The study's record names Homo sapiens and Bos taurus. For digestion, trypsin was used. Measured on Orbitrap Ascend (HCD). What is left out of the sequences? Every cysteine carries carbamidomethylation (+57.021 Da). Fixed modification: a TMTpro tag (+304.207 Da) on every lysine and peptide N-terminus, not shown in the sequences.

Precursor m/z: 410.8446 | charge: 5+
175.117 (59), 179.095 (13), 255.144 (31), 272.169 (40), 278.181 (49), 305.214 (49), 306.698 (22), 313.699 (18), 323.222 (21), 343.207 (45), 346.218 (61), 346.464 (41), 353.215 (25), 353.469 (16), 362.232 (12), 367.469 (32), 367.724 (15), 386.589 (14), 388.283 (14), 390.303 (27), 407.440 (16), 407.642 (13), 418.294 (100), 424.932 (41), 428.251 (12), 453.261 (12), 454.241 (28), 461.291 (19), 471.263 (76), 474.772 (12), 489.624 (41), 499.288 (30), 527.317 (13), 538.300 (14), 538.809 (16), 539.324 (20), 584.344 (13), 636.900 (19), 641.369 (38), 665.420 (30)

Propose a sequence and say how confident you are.
IHAVKDHGLQAPR, high, 99%

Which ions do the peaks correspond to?
175.117 → y1
272.169 → y2
343.207 → y3
471.263 → y4
584.344 → y5
641.369 → y6
499.288 → y11^3+
418.294 → b1
278.181 → b2^2+
313.699 → b3^2+
386.589 → b5^3+
636.900 → b6^2+
424.932 → b6^3+
489.624 → b8^3+
527.317 → b9^3+
255.144 → y2-NH3
454.241 → y4-NH3
390.303 → a1
407.440 → parent-NH3^5+
305.214 → tag ion
407.642 → parent-NH3^5+ iso1

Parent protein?
Myc-associated zinc finger protein (MAZ, A0A3Q1MI74, Bos taurus), residues 438 to 450; number of other genes with the same peptide: 1.

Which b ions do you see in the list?
b1, b2, b3, b5, b6, b8 and b9.